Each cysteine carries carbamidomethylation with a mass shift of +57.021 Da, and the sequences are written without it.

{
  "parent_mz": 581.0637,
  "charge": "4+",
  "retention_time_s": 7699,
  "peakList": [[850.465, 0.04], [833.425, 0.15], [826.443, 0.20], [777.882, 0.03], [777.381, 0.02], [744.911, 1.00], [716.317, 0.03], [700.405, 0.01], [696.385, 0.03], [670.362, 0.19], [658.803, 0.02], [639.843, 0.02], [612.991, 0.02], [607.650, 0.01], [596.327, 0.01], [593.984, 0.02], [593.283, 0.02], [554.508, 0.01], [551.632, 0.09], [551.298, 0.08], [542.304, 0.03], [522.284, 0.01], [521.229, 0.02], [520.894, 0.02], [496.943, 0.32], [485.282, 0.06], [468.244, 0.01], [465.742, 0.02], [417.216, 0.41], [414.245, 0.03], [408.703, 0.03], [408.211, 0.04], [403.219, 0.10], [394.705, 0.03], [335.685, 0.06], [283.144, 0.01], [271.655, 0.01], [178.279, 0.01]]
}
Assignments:
596.327 → y10++
639.843 → y11++ +S
696.385 → y12++ +L
744.911 → y13++ +P
496.943 → y13+++
826.443 → y14++ +Y
551.298 → y14+++
593.984 → y15+++ +Q
612.991 → y16+++ +G
414.245 → b4
485.282 → b5 +A
542.304 → b6 +G
271.655 → b6++
670.362 → b7 +Q
335.685 → b7++
833.425 → b8 +Y
417.216 → b8++
465.742 → b9++ +P
522.284 → b10++ +L
408.211 → b8-H2O++
408.703 → b8-NH3++
551.632 → y14+++ isotope
Best hit: RSGLAGQYPLSDFALLTEARR (prob. 0.90)
Formula: C102H165N31O31
Bond coverage: 8 of 20
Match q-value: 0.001
Order not shown by the fragments: R1-L4, D12-R21

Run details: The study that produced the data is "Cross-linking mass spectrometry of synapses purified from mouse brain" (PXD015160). The sample analysed here came from Mus musculus. Sample details: material: hippocampal synaptosomes; treatment: DSSO cross-linking. Proteolysis was carried out with trypsin. Recorded with CID fragmentation (instrument: LTQ Orbitrap).